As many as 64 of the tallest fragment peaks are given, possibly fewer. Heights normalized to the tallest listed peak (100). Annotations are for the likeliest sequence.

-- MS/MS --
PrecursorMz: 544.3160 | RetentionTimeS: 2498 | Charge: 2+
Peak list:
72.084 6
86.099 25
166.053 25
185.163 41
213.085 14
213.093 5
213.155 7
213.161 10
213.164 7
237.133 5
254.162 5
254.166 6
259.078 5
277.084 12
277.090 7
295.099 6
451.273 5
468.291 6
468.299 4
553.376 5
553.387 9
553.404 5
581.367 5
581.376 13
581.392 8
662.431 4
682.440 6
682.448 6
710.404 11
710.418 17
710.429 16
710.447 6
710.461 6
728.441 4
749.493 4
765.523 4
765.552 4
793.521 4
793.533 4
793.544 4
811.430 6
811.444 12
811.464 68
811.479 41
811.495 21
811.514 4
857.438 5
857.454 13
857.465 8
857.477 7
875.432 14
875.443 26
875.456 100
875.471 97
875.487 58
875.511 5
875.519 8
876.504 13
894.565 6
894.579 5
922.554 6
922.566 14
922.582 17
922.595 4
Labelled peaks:
ion	m/z
y1 +M[+15.9949]	166.053
y2 +E	295.099
y7	875.471
b2 +VI	213.161
b7	793.533
b8 +E	922.566
y2-H2O	277.084
y7-H2O	857.454
b6-H2O	662.431
a2	185.163
a8	894.579
int. PRIT	468.299
int. PRITI	581.376
int. PRITIE	710.418
V immonium	72.084
L/I immonium	86.099
Possible sequences:
* VIPRITIEM[+15.9949]	highly likely
Precursor mass error: +6.2 ppm; Matched intensity: 33%; Backbone bonds with an ion: 3 of 8; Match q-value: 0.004; Species: Homo sapiens; Order taken from the database: V1-I2, P3-I7

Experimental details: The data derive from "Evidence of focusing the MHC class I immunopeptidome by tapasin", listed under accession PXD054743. Sampled organism(s): Homo sapiens. The study asks whether the peptide-editing chaperone tapasin focuses the MHC class I peptide repertoire toward high-affinity ligands. MHC class I peptides were eluted from 721.220 cells engineered to express tapasin and one of three closely related allomorphs: HLA-B*44:02 (tapasin dependent), HLA-B*44:05 (tapasin independent) or HLA-B*44:05 W147A (tapasin dependent). The peptides of each line were fractionated into pools and analysed by mass spectrometry. Recorded for this sample: strain: LCL 721.220; material: B-lymphoblast cell line; genotype: HLA-B*44:02 with tapasin; extract: MHC class I immunoaffinity purified peptides, acid eluted; fraction: 5. Was there a digestion step? No, the peptides were measured without protease treatment. Recorded on TripleTOF 5600.